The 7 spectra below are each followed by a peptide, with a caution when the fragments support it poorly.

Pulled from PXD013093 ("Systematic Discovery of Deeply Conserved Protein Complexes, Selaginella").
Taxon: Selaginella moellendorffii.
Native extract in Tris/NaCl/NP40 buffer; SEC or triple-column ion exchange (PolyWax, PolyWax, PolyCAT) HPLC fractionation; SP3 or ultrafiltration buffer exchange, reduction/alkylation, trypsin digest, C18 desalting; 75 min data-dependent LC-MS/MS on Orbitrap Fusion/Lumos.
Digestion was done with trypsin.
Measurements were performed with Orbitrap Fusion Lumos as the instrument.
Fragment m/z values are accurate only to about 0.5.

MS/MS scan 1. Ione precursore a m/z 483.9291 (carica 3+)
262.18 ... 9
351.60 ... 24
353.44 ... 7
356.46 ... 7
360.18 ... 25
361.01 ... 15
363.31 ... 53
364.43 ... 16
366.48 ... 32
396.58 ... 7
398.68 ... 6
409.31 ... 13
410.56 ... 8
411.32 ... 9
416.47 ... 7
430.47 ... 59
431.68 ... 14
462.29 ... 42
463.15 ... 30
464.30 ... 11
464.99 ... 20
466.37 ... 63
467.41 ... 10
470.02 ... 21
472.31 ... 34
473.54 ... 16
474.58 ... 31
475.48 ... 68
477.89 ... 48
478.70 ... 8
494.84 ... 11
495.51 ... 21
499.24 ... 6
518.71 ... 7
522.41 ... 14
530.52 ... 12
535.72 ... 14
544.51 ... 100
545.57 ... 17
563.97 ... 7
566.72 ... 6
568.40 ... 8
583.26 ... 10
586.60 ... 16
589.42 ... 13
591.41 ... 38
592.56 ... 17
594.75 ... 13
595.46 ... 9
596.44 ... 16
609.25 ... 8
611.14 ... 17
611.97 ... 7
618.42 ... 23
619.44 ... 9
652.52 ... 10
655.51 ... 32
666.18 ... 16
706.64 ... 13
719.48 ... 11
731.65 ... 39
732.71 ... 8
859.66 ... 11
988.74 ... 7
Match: KGVADFLQEVTSR
Confidence: near certain, 99%
Could also be: none in contention
Identified fragments: y2 at 262.18 | b4 at 356.46 | y6^2 at 360.18 | y3 at 363.31 | y3 M+1 at 364.43 | b7^2 at 366.48 | b8^2 at 430.47 | y4 at 462.29 | b9^2 at 494.84 | b10^2 at 544.51 | y10^2 at 583.26 | y5 at 591.41 | y5 M+1 at 592.56 | b6 at 618.42 | b6 M+1 at 619.44 | y12-H2O^2 at 652.52 | y6 at 719.48 | b8 at 859.66 | b9 at 988.74

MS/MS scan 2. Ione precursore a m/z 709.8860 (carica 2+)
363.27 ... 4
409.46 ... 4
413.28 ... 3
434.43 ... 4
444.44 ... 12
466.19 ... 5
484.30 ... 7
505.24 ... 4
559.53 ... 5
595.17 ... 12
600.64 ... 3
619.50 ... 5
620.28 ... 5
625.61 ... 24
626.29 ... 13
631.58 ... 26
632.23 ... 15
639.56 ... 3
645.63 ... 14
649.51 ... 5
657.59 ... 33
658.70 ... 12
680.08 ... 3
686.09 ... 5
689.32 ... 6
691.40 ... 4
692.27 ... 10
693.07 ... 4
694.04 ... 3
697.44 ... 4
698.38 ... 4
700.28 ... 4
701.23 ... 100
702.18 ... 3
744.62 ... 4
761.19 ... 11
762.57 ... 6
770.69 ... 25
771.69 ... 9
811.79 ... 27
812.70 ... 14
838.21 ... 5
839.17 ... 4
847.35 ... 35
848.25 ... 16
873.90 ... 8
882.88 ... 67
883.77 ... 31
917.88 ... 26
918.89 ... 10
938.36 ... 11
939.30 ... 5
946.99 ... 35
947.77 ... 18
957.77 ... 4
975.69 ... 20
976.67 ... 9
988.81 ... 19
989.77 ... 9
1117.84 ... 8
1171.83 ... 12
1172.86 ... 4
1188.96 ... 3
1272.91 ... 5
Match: ETAEAFLGRPVTK
Confidence: near certain, 99%
Could also be: none in contention
Identified fragments: b4-H2O at 413.28 | y4 at 444.44 | b5-H2O at 484.30 | y10^2 at 559.53 | y11^2 at 595.17 | y5 at 600.64 | y6-H2O at 639.56 | y12^2 at 645.63 | b6 at 649.51 | y6 at 657.59 | y6 M+1 at 658.70 | p-H2O^2 at 701.23 | b7-H2O at 744.62 | b7 at 762.57 | y7 at 770.69 | y7 M+1 at 771.69 | y8 at 917.88 | y8 M+1 at 918.89 | b9-H2O at 957.77 | b9 at 975.69 | b9 M+1 at 976.67 | y9 at 988.81 | y9 M+1 at 989.77 | y10 at 1117.84 | b11 at 1171.83 | b11 M+1 at 1172.86 | y11 at 1188.96

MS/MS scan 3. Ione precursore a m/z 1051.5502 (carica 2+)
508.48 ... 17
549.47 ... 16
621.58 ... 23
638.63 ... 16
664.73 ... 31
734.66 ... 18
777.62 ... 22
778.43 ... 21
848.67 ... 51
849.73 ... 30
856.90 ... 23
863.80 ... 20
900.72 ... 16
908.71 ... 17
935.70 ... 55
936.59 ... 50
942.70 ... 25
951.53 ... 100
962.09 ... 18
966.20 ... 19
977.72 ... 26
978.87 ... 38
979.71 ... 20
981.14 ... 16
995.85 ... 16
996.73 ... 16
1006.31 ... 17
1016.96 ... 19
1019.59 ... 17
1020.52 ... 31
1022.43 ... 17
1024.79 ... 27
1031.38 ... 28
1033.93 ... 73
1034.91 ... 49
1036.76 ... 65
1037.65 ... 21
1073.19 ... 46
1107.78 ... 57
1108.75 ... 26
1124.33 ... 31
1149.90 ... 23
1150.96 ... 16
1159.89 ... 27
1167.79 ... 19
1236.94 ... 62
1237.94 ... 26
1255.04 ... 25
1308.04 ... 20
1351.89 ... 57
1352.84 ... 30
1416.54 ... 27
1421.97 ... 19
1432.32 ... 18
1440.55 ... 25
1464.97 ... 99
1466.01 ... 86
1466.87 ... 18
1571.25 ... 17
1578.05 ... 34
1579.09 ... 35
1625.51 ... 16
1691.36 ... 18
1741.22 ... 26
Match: NSPLLILDEATSALDSVSEK
Confidence: near certain, 99%
Could also be: none in contention
Identified fragments: b5-NH3 at 508.48 | y5 at 549.47 | b6-NH3 at 621.58 | b6 at 638.63 | y6 at 664.73 | b7-NH3 at 734.66 | y7 at 777.62 | y8 at 848.67 | y9 at 935.70 | b9-H2O at 977.72 | b9 at 995.85 | y10 at 1036.76 | y10 M+1 at 1037.65 | y11 at 1107.78 | y11 M+1 at 1108.75 | b11-H2O at 1149.90 | b11-H2O M+1 at 1150.96 | b11 at 1167.79 | y12 at 1236.94 | y12 M+1 at 1237.94 | b12 at 1255.04 | y13 at 1351.89 | y13 M+1 at 1352.84 | b14-NH3 at 1421.97 | y14 at 1464.97 | y14 M+1 at 1466.01 | y15 at 1578.05 | y15 M+1 at 1579.09

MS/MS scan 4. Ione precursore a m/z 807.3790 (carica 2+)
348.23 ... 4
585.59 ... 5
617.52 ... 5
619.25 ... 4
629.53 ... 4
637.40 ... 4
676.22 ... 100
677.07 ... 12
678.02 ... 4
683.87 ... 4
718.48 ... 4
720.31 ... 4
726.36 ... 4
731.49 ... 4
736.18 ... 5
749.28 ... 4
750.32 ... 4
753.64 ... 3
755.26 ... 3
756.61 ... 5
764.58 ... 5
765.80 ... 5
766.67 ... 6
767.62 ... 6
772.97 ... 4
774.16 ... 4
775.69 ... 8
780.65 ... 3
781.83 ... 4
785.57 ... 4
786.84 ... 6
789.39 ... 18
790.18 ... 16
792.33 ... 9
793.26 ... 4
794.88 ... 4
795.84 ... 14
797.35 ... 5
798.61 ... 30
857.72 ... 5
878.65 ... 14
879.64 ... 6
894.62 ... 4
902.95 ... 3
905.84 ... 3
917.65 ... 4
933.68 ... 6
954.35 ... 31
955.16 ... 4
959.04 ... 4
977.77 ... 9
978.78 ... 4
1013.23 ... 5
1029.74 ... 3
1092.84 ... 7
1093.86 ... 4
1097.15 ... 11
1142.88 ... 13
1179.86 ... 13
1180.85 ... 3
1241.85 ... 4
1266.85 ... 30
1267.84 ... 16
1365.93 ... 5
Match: M[+15.9949]TVSSDVNFEELAR
Confidence: near certain, 99%
Could also be: none in contention
Identified fragments: y5 at 617.52 | b6 at 637.40 | b7-H2O at 718.48 | y6 at 764.58 | p-H2O^2 at 798.61 | y7 at 878.65 | y7 M+1 at 879.64 | y8 at 977.77 | y8 M+1 at 978.78 | y9 at 1092.84 | y9 M+1 at 1093.86 | y10 at 1179.86 | y10 M+1 at 1180.85 | y11 at 1266.85 | y11 M+1 at 1267.84 | y12 at 1365.93

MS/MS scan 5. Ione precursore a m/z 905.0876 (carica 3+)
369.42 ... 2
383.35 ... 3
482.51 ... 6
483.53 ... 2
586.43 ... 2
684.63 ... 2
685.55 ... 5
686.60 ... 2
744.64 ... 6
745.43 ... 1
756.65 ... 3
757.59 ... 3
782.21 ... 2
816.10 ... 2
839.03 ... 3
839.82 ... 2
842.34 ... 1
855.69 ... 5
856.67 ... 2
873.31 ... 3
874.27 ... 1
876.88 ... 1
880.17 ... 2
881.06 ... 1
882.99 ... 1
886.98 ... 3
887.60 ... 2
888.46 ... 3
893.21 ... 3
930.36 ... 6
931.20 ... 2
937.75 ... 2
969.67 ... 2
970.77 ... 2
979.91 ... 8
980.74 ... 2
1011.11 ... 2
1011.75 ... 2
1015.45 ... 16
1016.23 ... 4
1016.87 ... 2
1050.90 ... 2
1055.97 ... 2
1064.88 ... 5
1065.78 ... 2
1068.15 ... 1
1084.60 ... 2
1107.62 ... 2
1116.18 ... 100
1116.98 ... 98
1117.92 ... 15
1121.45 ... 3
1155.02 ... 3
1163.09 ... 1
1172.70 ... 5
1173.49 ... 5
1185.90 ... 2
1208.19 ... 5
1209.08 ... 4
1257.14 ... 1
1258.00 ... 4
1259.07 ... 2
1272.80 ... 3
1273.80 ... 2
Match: DDIELVAVNDPFISTDYMAYM[+15.9949]FK
Confidence: toss-up, 45%
Could also be: DDIELVAVNDPFISTDYM[+15.9949]AYMFK - toss-up, 45%
The peaks do not settle the modification site.
Identified fragments under the best match: b6 at 685.55 | b6 M+1 at 686.60 | b7 at 756.65 | b8 at 855.69 | b8 M+1 at 856.67 | y15^2 at 930.36 | y16^2 at 979.91 | y17^2 at 1015.45 | y18^2 at 1064.88 | y19^2 at 1121.45 | y10 at 1272.80 | y10 M+1 at 1273.80

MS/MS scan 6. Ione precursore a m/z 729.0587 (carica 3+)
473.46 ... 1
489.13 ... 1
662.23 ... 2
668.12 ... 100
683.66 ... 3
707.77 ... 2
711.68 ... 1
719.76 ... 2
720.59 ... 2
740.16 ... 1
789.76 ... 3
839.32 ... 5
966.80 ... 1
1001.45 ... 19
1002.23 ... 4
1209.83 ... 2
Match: AIPNLVVLRPADGNETSGAYK
Confidence: very likely, 90%
Could also be: none in contention
Identified fragments: y19^3 at 668.12 | y13^2 at 683.66 | y15^2 at 789.76 | y16^2 at 839.32 | y19^2 at 1001.45

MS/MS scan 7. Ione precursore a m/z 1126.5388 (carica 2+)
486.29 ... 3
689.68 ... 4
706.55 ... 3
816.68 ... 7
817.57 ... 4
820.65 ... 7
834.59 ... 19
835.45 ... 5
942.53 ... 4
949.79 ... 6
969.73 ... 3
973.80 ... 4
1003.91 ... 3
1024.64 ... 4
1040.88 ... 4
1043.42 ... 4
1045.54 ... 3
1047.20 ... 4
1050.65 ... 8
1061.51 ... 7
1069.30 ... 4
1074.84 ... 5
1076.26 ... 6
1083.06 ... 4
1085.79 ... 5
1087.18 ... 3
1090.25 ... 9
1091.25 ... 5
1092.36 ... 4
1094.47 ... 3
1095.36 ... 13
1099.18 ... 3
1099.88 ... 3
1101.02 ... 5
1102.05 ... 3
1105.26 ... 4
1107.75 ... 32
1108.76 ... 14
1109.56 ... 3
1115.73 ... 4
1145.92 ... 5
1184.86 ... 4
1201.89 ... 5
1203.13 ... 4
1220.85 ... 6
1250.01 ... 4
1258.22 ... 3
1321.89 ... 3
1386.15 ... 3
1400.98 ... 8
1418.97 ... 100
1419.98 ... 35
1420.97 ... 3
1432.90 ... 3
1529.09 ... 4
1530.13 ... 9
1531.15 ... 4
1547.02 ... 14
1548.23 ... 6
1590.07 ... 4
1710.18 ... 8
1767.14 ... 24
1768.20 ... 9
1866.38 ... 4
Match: M[+15.9949]PPAVGHQPTLGTEMGSLQER
Confidence: very likely, 90%
Could also be: none in contention
Identified fragments: y6 at 689.68 | b7 at 706.55 | b8-H2O at 816.68 | y7 at 820.65 | b8 at 834.59 | b8 M+1 at 835.45 | y8 at 949.79 | y9 at 1050.65 | y10 at 1107.75 | y10 M+1 at 1108.76 | b11 at 1145.92 | b12-H2O at 1184.86 | y11 at 1220.85 | y12 at 1321.89 | y13-H2O at 1400.98 | y13 at 1418.97 | y13 M+1 at 1419.98 | b14 at 1432.90 | y14-H2O at 1529.09 | y14 at 1547.02